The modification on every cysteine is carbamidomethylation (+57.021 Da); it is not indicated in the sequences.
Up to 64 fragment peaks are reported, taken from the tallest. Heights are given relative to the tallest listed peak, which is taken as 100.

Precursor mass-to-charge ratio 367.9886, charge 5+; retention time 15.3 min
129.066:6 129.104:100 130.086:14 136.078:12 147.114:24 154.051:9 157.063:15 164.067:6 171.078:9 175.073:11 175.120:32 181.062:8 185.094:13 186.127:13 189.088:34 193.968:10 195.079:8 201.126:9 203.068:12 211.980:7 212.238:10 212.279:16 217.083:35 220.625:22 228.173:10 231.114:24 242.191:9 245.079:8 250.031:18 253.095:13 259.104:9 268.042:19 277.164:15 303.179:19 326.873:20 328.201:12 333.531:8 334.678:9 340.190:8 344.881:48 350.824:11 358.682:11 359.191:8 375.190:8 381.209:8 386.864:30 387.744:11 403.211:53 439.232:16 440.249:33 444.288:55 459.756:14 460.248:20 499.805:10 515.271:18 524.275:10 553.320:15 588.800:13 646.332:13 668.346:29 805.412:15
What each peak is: 175.120 y1 | 220.625 y3++ | 228.173 b2 | 277.164 y4++ | 303.179 y2 | 334.678 y5++ | 340.190 b3-NH3 | 403.211 y6++ | 440.249 b4-H2O | 459.756 y7++ | 515.271 y8-H2O++ | 524.275 y8++ | 553.320 y4 | 588.800 y9++ | 668.346 y5 | 805.412 y6
Top candidate: KVETSDEEIHDLHQR
ID confidence: 99%
Other possibilities: none close
Modified residues: none
Elemental formula: C76H122N24O29
Intensity explained: 29%
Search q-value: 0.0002
Protein: Epoxide hydrolase 1 (EPHX1, P07099)
Measured neutral mass: 1834.907 Da
Specificity: one end was not made by the enzyme

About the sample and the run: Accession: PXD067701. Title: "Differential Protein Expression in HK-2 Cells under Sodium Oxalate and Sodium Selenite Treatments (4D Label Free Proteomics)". The sample was sourced from Homo sapiens. Enzyme: trypsin. Instrument used: Q Exactive. Fragmentation used: HCD.